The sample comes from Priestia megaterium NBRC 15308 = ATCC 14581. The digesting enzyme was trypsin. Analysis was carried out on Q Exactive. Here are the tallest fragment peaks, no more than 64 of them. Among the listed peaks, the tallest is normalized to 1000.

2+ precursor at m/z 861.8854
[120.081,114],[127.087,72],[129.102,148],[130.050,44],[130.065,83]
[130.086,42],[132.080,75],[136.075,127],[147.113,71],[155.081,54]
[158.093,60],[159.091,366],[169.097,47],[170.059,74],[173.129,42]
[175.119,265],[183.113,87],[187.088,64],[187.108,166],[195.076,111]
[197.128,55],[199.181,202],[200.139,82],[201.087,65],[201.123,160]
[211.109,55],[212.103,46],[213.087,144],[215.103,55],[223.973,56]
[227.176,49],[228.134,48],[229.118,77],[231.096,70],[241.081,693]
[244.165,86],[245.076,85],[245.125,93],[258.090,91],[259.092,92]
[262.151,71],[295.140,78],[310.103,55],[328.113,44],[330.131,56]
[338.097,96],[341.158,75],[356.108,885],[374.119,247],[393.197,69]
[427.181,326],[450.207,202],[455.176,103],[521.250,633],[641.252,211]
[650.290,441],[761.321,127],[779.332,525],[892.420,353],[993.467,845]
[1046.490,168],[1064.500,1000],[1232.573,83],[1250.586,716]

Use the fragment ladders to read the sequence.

The 2+ precursor at m/z 861.8854 corresponds to a neutral mass of 1721.756 Da.

y series from the C-terminal end, starting value H2O + H+ (19.018):
y1 175.119: +156.101 = R
y2 262.151: +87.032 = S
y3 393.197: +131.046 = M
y4 450.207: +57.010 = G
y5 521.250: +71.043 = A
y6 650.290: +129.040 = E
y7 779.332: +129.042 = E
y8 892.420: +113.088 = L/I
y9 993.467: +101.047 = T
y10 1064.500: +71.033 = A
y11 1250.586: +186.086 = W
From the last y ion to the intact peptide (MH+): 472.18 = a gap, left open

b-ion series, N-terminus onward, starting at 1.007 (a proton):
b2 259.092: +258.085 = a mass that would fit E + E
b3 374.119: +115.027 = D

The complement of y 1250.586 lies 99.07 from b 374.119: V

What the steps support is <258.085>DVWATLEEAGMSR; they leave the rest open. Read L as L or I.

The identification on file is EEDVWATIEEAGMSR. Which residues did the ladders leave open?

EE accounts for the 258.085 gap (calc. 258.085).
Calculated mass 1721.757 Da; observed 1721.756 Da.

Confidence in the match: almost certain
Explained peaks:
* 158.09 = y1-NH3
* 159.09 = imm(W)
* 175.12 = y1
* 187.11 = internal DV-CO
* 201.09 = internal EA
* 215.10 = internal DV
* 231.10 = a2
* 241.08 = b2-H2O
* 245.08 = internal ED
* 245.13 = y2-NH3
* 259.09 = b2
* 262.15 = y2
* 330.13 = internal EEA
* 356.11 = b3-H2O
* 374.12 = b3
* 393.20 = y3
* 450.21 = y4
* 455.18 = b4-H2O
* 521.25 = y5
* 641.25 = b5-H2O
* 650.29 = y6
* 761.32 = y7-H2O
* 779.33 = y7
* 892.42 = y8
* 993.47 = y9
* 1046.49 = y10-H2O
* 1064.50 = y10
* 1232.57 = y11-H2O
* 1250.59 = y11